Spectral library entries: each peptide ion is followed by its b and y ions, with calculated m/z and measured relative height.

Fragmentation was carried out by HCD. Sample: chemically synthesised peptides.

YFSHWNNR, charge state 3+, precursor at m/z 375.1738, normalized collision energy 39
175.119: 25 = y1 | 289.162: 11 = y2 | 363.675: 20 = y5^2+ | 403.205: 39 = y3 | 407.191: 3 = y6^2+ | 589.284: 100 = y4 | 726.343: 7 = y5 | 813.375: 4 = y6

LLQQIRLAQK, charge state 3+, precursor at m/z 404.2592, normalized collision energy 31
147.113: 48 = y1 | 227.175: 21 = b2 | 275.171: 10 = y2 | 308.200: 4 = y5^2+ | 346.208: 10 = y3 | 355.234: 5 = b3 | 364.742: 8 = y6^2+ | 376.742: 2 = b6^2+
428.772: 24 = y7^2+ | 459.293: 8 = y4 | 492.801: 100 = y8^2+ | 549.343: 95 = y9^2+ | 615.394: 18 = y5 | 728.478: 36 = y6 | 752.478: 4 = b6 | 856.536: 53 = y7
984.595: 3 = y8

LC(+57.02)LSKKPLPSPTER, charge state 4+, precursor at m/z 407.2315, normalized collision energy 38
175.119: 100 = y1 | 251.635: 23 = y4^2+ | 274.122: 48 = b2 | 304.162: 22 = y2 | 387.206: 10 = b3 | 405.209: 64 = y3 | 414.244: 4 = b7^2+ | 474.238: 4 = b4
502.262: 93 = y4 | 589.294: 15 = y5 | 686.347: 11 = y6 | 827.481: 7 = b7

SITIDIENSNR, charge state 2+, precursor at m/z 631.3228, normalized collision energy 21
175.119: 8 = y1 | 201.123: 41 = b2 | 302.171: 25 = b3 | 480.741: 17 = y8^2+ | 490.237: 14 = y4 | 530.282: 24 = b5 | 531.265: 100 = y9^2+ | 619.279: 31 = y5
732.363: 58 = y6 | 847.390: 67 = y7 | 960.474: 18 = y8 | 1061.522: 50 = y9

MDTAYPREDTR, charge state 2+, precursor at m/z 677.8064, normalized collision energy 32
175.119: 6 = y1 | 247.075: 4 = b2 | 276.167: 100 = y2 | 348.122: 3 = b3 | 387.199: 2 = y6^2+ | 419.159: 2 = b4 | 468.730: 1 = y7^2+ | 504.249: 1 = y8^2+
520.236: 1 = y4 | 554.773: 26 = y9^2+ | 582.223: 1 = b5 | 612.286: 1 = y10^2+ | 676.337: 1 = y5 | 773.390: 1 = y6 | 835.377: 1 = b7 | 936.453: 1 = y7
964.419: 1 = b8 | 1079.446: 47 = b9 | 1180.494: 1 = b10

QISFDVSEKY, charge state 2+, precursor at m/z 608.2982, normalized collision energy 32
182.081: 37 = y1 | 242.150: 22 = b2 | 310.176: 100 = y2 | 329.182: 5 = b3 | 439.219: 15 = y3 | 517.761: 13 = b9^2+ | 526.251: 67 = y4 | 625.319: 39 = y5
740.346: 64 = y6 | 887.415: 26 = y7 | 974.447: 84 = y8 | 1087.531: 4 = y9

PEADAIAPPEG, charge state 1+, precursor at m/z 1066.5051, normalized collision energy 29
205.082: 1 = y2 | 227.103: 4 = b2 | 298.140: 10 = b3 | 302.135: 9 = y3 | 399.187: 100 = y4 | 413.167: 15 = b4 | 470.225: 8 = y5 | 484.204: 18 = b5
583.309: 1 = y6 | 597.288: 10 = b6 | 654.346: 1 = y7 | 668.325: 12 = b7 | 765.378: 2 = b8 | 862.430: 1 = b9 | 991.473: 1 = b10

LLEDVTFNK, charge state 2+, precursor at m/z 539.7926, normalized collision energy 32
147.113: 7 = y1 | 227.175: 37 = b2 | 261.156: 25 = y2 | 356.218: 1 = b3 | 408.224: 22 = y3 | 471.245: 3 = b4 | 483.251: 2 = y8^2+ | 509.272: 29 = y4
608.340: 21 = y5 | 723.367: 34 = y6 | 852.410: 100 = y7 | 965.494: 29 = y8

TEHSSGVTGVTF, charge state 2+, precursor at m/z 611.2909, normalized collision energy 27
166.086: 34 = y1 | 231.098: 1 = b2 | 267.134: 100 = y2 | 368.156: 4 = b3 | 423.224: 3 = y4 | 428.693: 14 = b9^2+ | 455.188: 2 = b4 | 478.228: 7 = b10^2+
524.271: 3 = y5 | 528.751: 32 = b11^2+ | 542.221: 3 = b5 | 599.242: 5 = b6 | 698.310: 25 = b7 | 799.358: 13 = b8 | 856.380: 51 = b9 | 955.448: 74 = b10
1056.496: 10 = b11

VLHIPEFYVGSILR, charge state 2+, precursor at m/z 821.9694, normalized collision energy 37
175.119: 15 = y1 | 213.160: 2 = b2 | 288.203: 2 = y2 | 350.219: 100 = b3 | 463.303: 4 = b4 | 545.341: 3 = y5 | 644.409: 3 = y6 | 807.472: 2 = y7
954.541: 9 = y8 | 1083.583: 2 = y9 | 1180.636: 80 = y10 | 1293.720: 9 = y11

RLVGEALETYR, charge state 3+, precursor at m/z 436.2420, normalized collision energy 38
169.595: 1 = y2^2+ | 175.119: 50 = y1 | 213.645: 1 = b4^2+ | 220.119: 1 = y3^2+ | 270.192: 10 = b2 | 313.685: 1 = b6^2+ | 338.182: 20 = y2 | 369.261: 12 = b3
376.701: 1 = y6^2+ | 426.282: 28 = b4 | 439.230: 48 = y3 | 555.325: 100 = b5 | 568.273: 64 = y4 | 626.362: 44 = b6 | 681.357: 12 = y5 | 739.446: 4 = b7
752.394: 4 = y6 | 868.489: 1 = b8 | 938.458: 1 = y8

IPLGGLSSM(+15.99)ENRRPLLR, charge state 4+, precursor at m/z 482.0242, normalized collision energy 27
175.119: 1 = y1 | 211.144: 10 = b2 | 308.867: 1 = y7^3+ | 324.228: 1 = b3 | 381.250: 1 = b4 | 458.914: 1 = y11^3+ | 462.796: 1 = y7^2+ | 476.586: 1 = b13^3+
496.609: 1 = y12^3+ | 498.340: 1 = y4 | 515.616: 4 = y13^3+ | 534.623: 67 = y14^3+ | 572.318: 74 = y15^3+ | 584.326: 1 = b16^3+ | 604.668: 100 = y16^3+ | 687.867: 1 = y11^2+
714.375: 1 = b13^2+ | 772.920: 1 = y13^2+ | 801.431: 4 = y14^2+ | 819.443: 1 = b15^2+ | 857.973: 1 = y15^2+

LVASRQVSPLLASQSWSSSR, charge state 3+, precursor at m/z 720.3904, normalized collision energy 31
175.119: 6 = y1 | 213.160: 25 = b2 | 262.151: 9 = y2 | 349.183: 23 = y3 | 421.248: 5 = b8^2+ | 436.215: 33 = y4 | 469.775: 35 = b9^2+ | 526.317: 23 = b10^2+
527.330: 4 = b5 | 582.859: 3 = b11^2+ | 611.315: 5 = y11^2+ | 618.377: 4 = b12^2+ | 622.294: 50 = y5 | 655.389: 3 = b6 | 659.841: 5 = y12^2+ | 709.326: 100 = y6
754.457: 21 = b7 | 837.385: 45 = y7 | 841.489: 54 = b8 | 924.417: 95 = y8 | 938.542: 10 = b9 | 974.006: 37 = y18^2+ | 995.454: 89 = y9 | 1051.626: 67 = b10
1108.538: 29 = y10 | 1164.710: 24 = b11 | 1235.747: 14 = b12 | 1318.675: 5 = y12